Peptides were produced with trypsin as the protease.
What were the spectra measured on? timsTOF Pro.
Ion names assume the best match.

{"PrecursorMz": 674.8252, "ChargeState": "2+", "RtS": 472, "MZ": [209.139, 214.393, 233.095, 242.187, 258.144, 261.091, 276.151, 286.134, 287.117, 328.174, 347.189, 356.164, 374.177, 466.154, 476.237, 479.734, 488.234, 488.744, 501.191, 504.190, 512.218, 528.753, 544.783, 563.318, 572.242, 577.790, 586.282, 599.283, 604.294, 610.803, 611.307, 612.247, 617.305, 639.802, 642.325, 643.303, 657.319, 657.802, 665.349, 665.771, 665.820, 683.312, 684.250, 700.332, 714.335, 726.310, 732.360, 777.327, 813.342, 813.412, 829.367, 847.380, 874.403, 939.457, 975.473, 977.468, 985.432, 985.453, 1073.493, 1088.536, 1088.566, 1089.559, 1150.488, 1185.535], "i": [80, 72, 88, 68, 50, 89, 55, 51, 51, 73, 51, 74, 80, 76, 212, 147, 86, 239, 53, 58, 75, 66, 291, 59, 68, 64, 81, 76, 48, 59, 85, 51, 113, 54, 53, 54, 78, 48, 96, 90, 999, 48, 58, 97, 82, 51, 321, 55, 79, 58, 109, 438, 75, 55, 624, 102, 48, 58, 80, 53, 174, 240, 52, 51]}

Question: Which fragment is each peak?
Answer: [(276.151, "y2"), (347.189, "y3"), (476.237, "y4"), (604.294, "y5"), (732.360, "y6"), (847.380, "y7"), (975.473, "y8"), (488.234, "y8++"), (1088.566, "y9"), (544.783, "y9++"), (261.091, "b2"), (374.177, "b3"), (617.305, "b5"), (1073.493, "b9"), (258.144, "y2-H2O"), (586.282, "y5-H2O"), (714.335, "y6-H2O"), (829.367, "y7-H2O"), (479.734, "y8-NH3++"), (356.164, "b3-H2O"), (599.283, "b5-H2O"), (985.432, "b8-NH3"), (233.095, "a2"), (665.820, "prec-H2O++"), (242.187, "internal IK"), (501.191, "internal DQQE")]

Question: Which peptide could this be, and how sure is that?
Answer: {"EMIKDQQEAEK": 0.99}

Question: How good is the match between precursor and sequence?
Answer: The error is +1.3 ppm, given a calculated m/z of 674.8243.

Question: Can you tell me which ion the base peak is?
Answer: m/z 665.820 is prec-H2O++: the whole peptide after loss of water.

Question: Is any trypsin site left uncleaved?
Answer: The enzyme failed to cut after K4, giving a count of 1.

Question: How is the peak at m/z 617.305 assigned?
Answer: For m/z 617.305, the assignment is b5: the first 5 residues (EMIKD), charge 1+.